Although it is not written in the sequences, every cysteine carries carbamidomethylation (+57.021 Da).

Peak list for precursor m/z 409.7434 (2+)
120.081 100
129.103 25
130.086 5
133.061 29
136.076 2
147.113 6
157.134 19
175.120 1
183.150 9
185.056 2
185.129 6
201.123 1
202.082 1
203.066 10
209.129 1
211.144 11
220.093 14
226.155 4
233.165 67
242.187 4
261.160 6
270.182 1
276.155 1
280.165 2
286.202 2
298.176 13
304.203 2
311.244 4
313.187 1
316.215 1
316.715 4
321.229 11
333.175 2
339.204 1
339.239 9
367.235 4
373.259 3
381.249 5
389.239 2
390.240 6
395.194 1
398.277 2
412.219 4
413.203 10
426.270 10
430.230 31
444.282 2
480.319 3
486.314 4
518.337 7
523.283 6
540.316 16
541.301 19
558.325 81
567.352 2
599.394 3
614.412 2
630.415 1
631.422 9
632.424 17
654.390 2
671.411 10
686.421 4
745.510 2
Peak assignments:
* 133.061 = y1 +N
* 220.093 = y2 +S
* 333.175 = y3 +L
* 430.230 = y4 +P
* 558.325 = y5 +K
* 671.411 = y6 +I
* 261.160 = b2 +FI
* 486.314 = b4 +KP
* 599.394 = b5 +L
* 686.421 = b6 +S
* 202.082 = y2-H2O
* 203.066 = y2-NH3
* 412.219 = y4-H2O
* 413.203 = y4-NH3
* 540.316 = y5-H2O
* 541.301 = y5-NH3
* 654.390 = y6-NH3
* 233.165 = a2
* 183.150 = int(PL-CO)
* 201.123 = int(LS)
* 211.144 = int(PL)
* 226.155 = int(KP)
* 242.187 = int(IK)
* 280.165 = int(PLS-H2O)
* 298.176 = int(PLS)
* 339.239 = int(IKP)
* 426.270 = int(KPLS)
* 120.081 = imm(F)
Match: FIKPLSN
Probability correct: 0.99
Molecular formula: C39H63N9O10 | Precursor error: +3.0 ppm | Explained intensity: 74% | Protein: COP9 signalosome complex subunit 3 (COPS3, Q9UNS2) | Protein positions: 252-258 | Species: Homo sapiens | Neutral mass: 817.472 Da

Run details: The biological source of the sample is Homo sapiens. How were the ions fragmented? By HCD.